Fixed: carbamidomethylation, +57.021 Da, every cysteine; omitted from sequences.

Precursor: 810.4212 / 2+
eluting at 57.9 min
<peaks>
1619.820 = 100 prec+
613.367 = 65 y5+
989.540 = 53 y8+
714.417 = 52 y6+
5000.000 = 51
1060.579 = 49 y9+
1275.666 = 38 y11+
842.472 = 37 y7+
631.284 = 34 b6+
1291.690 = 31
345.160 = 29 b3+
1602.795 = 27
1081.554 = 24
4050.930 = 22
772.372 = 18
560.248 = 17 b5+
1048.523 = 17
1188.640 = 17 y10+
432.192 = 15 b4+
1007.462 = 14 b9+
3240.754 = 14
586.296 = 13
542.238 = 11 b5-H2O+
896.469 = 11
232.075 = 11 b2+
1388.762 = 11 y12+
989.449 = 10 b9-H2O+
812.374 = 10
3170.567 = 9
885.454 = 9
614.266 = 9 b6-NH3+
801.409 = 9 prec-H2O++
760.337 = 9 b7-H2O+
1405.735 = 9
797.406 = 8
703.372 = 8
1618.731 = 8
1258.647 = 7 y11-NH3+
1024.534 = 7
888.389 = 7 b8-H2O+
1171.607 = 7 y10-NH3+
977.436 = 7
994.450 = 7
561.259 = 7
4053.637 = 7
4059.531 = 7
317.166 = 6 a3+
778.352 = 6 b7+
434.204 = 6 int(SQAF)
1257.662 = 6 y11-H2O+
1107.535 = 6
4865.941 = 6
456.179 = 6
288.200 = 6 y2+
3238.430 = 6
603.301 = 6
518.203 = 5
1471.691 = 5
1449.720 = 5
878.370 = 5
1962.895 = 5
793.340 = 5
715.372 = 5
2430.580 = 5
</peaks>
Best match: CAISQAFQTPEVIR
Estimated probability: 99%
Monoisotopic mass: 1618.8137 Da | Share of listed intensity explained: 62% | Cleavages seen: 9 of 13 | Measured neutral mass: 1618.828 Da | Order taken from the database: C1-A2, P10-V12, I13-R14

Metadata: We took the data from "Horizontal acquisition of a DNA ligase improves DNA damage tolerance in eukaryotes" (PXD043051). Species: Adineta vaga. Experimental condition: material: whole animal soluble protein extract. The proteins were cleaved with trypsin. MS/MS acquired on timsTOF Pro.